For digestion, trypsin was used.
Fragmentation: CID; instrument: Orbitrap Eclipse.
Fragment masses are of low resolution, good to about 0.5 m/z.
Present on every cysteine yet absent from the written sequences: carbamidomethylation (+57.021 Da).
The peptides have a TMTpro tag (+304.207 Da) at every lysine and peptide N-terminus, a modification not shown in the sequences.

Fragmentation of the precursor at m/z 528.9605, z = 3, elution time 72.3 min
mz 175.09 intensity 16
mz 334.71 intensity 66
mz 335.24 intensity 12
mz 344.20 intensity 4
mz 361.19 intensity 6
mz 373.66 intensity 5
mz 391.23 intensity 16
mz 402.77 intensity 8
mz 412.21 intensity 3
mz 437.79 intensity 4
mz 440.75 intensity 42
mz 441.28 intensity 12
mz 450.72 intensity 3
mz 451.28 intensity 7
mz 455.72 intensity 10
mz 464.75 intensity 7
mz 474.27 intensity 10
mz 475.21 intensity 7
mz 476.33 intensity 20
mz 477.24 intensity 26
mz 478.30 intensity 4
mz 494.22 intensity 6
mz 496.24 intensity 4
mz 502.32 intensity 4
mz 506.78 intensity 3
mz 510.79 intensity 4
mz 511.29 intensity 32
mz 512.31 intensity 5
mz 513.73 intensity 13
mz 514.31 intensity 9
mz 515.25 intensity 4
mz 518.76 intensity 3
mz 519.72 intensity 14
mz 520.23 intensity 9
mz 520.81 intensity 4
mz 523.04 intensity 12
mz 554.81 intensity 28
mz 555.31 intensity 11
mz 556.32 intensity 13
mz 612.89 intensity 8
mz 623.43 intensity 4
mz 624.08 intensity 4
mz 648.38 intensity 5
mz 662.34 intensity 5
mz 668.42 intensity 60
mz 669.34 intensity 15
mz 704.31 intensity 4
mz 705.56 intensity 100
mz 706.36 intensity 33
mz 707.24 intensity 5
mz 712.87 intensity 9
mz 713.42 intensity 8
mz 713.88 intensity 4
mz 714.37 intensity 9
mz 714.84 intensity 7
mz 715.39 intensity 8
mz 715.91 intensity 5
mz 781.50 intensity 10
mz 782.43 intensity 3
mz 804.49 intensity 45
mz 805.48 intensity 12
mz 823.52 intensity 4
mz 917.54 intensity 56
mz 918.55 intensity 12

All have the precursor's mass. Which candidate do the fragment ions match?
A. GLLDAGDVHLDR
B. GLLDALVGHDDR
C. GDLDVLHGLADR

Answer C: GDLDVLHGLADR.

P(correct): 99%
Ions assigned: y1 175.09; y6++ 334.71; y3-NH3 344.20; y3 361.19; y7++ 391.23; y8++ 440.75; y4 474.27; b2 477.24; b2 13C 478.30; y5-NH3 514.31; parent-H2O+++ 523.04; y10++ 554.81; b8++ 556.32; b10++ 648.38; y6 668.42; y6 13C 669.34; b4 705.56; b4 13C 706.36; y7 781.50; y7 13C 782.43; b5 804.49; b5 13C 805.48; b6 917.54; b6 13C 918.55